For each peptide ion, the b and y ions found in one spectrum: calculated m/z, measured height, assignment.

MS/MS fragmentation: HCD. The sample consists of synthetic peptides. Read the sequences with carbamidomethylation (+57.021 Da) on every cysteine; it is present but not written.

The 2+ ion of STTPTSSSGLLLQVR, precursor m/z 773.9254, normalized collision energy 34
175.119 ... 140 [y1] | 189.087 ... 90 [b2] | 274.187 ... 110 [y2] | 387.187 ... 20 [b4] |
402.246 ... 260 [y3] | 515.330 ... 330 [y4] | 628.414 ... 370 [y5] | 629.362 ... 490 [y12²⁺] |
679.886 ... 100 [y13²⁺] | 741.498 ... 120 [y6] | 798.520 ... 509 [y7] | 885.552 ... 599 [y8] |
972.584 ... 659 [y9] | 1059.616 ... 999 [y10] | 1160.663 ... 500 [y11] | 1257.716 ... 869 [y12] |
1358.764 ... 50 [y13]

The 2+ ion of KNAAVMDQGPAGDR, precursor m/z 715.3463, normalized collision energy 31
175.119 ... 230 [y1] | 243.145 ... 160 [b2] | 290.146 ... 20 [y2] | 314.182 ... 150 [b3] |
347.167 ... 80 [y3] | 385.219 ... 160 [b4] | 418.204 ... 20 [y4] | 484.288 ... 260 [b5] |
515.257 ... 120 [y5] | 572.279 ... 290 [y6] | 615.328 ... 100 [b6] | 651.299 ... 30 [y13²⁺] |
700.337 ... 679 [y7] | 730.355 ... 210 [b7] | 815.364 ... 390 [y8] | 858.414 ... 50 [b8] |
915.435 ... 30 [b9] | 946.405 ... 999 [y9] | 1045.473 ... 599 [y10] | 1083.525 ... 20 [b11] |
1116.510 ... 420 [y11] | 1187.547 ... 529 [y12] | 1255.574 ... 40 [b13] | 1301.590 ... 519 [y13]

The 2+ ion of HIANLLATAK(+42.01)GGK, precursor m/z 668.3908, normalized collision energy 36
147.113 ... 120 [y1] | 204.134 ... 120 [y2] | 251.150 ... 999 [b2] | 261.156 ... 440 [y3] |
322.187 ... 110 [b3] | 331.703 ... 10 [b6²⁺] | 431.261 ... 559 [y4] | 436.230 ... 150 [b4] |
502.298 ... 340 [y5] | 549.314 ... 240 [b5] | 603.346 ... 450 [y6] | 662.398 ... 110 [b6] |
674.383 ... 440 [y7] | 733.436 ... 90 [b7] | 787.467 ... 290 [y8] | 834.483 ... 40 [b8] |
900.551 ... 100 [y9] | 905.520 ... 40 [b9] | 1014.594 ... 120 [y10] | 1085.631 ... 599 [y11] |
1198.715 ... 90 [y12]

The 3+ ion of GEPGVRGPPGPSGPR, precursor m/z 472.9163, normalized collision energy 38
175.119 ... 160 [y1] | 187.071 ... 160 [b2] | 257.143 ... 120 [y5²⁺] | 272.172 ... 40 [y2] |
329.193 ... 100 [y3] | 334.180 ... 30 [y7²⁺] | 382.706 ... 50 [y8²⁺] | 416.225 ... 270 [y4] |
489.267 ... 50 [y10²⁺] | 513.278 ... 240 [y5] | 538.802 ... 90 [y11²⁺] | 567.312 ... 759 [y12²⁺] |
570.299 ... 310 [y6] | 615.839 ... 999 [y13²⁺] | 667.352 ... 290 [y7] | 764.405 ... 120 [y8] |
821.426 ... 240 [y9]

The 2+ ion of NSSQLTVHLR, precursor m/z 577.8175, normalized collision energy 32
175.119 ... 220 [y1] | 202.082 ... 470 [b2] | 288.203 ... 200 [y2] | 289.114 ... 50 [b3] |
369.735 ... 30 [y6²⁺] | 417.173 ... 100 [b4] | 425.262 ... 519 [y3] | 433.764 ... 40 [y7²⁺] |
477.280 ... 200 [y8²⁺] | 520.796 ... 100 [y9²⁺] | 524.330 ... 300 [y4] | 530.257 ... 40 [b5] |
625.378 ... 999 [y5] | 738.462 ... 799 [y6] | 866.521 ... 320 [y7] | 953.553 ... 420 [y8] |
1040.585 ... 60 [y9]

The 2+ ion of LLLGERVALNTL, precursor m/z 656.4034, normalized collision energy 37
132.102 ... 160 [y1] | 227.175 ... 999 [b2] | 233.150 ... 490 [y2] | 340.259 ... 30 [b3] |
347.193 ... 40 [y3] | 397.281 ... 10 [b4] | 426.769 ... 20 [b8²⁺] | 590.856 ... 10 [b11²⁺] |
682.425 ... 180 [b6] | 781.493 ... 80 [b7] | 786.483 ... 90 [y7] | 852.530 ... 380 [b8] |
915.526 ... 70 [y8] | 965.614 ... 370 [b9] | 972.547 ... 649 [y9] | 1079.657 ... 460 [b10] |
1085.631 ... 929 [y10] | 1180.705 ... 60 [b11] | 1198.715 ... 110 [y11]